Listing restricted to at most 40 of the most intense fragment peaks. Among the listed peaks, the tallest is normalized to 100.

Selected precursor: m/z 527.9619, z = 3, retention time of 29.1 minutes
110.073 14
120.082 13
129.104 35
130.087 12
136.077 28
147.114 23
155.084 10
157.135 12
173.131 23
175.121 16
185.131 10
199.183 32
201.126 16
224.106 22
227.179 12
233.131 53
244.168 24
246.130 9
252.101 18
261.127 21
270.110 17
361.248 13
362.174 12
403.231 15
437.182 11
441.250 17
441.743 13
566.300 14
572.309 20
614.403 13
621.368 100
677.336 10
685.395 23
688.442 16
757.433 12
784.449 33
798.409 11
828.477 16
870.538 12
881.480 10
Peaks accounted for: {"147.114": "y1 +K", "244.168": "y2 +P", "685.395": "y6", "201.126": "b2 +SL", "572.309": "b6", "798.409": "b8 +PE", "129.104": "y1-H2O", "130.087": "y1-NH3", "173.131": "a2"}
Plausible peptides:
1) SLKGEGPEVDVNLPK: 90%
Monoisotopic mass: 1580.8410 Da | Precursor error: +14.4 ppm | Intensity explained: 24% | Backbone bonds with an ion: 6 of 14 | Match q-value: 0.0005 | Protein match: Neuroblast differentiation-associated protein AHNAK (AHNAK, Q09666) | Residues: 1138-1152 | Observed mass: 1580.864 Da | Specificity: one end was not made by the enzyme

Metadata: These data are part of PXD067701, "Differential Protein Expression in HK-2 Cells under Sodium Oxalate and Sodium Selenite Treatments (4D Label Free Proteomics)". Sample organism: Homo sapiens. Digestion of the proteins employed trypsin. Precursors were fragmented using HCD; instrument: Q Exactive.